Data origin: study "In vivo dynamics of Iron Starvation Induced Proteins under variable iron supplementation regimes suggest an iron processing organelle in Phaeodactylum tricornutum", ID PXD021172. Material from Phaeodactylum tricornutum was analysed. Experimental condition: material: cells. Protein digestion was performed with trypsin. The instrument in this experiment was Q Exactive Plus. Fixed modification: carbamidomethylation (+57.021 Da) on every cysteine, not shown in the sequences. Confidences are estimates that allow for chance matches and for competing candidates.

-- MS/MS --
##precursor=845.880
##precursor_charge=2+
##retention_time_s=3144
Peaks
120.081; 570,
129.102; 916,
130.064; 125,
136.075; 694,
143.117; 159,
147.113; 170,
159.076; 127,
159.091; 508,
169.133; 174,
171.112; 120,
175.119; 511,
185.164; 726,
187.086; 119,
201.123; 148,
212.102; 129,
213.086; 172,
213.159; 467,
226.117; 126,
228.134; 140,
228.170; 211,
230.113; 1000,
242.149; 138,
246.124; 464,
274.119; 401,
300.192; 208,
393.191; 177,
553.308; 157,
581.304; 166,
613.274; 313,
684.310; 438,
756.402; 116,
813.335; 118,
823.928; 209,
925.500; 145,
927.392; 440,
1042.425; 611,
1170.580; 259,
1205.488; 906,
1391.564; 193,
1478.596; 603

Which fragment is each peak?
y1 +R (175.119), y3 +SM (393.191), y5 +GY (613.274), y6 +A (684.310), y8 +NE (927.392), y9 +D (1042.425), y10 +Y (1205.488), y11 +W (1391.564), y12 +S (1478.596), b2 +LV (213.159), b3 +S (300.192), a2 (185.164), internal SW-CO (246.124), internal SW (274.119), immonium Y (136.075), immonium W (159.091)

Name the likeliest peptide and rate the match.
{"LVSWYDNEAGYSMR": 0.99}

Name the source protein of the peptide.
Triosephosphate isomerase/glyceraldehyde-3-phosphate dehydrogenase (TPI-GapC3, Q9LE93), residues 589 to 602 (not unique: other genes encoding it, 1).

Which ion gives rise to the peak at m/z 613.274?
m/z 613.274 is identified as y5, representing the last 5 residues (GYSMR), charge 1+.

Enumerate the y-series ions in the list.
y1, y3, y5, y6, y8, y9, y10, y11 and y12.

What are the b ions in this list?
b2 and b3.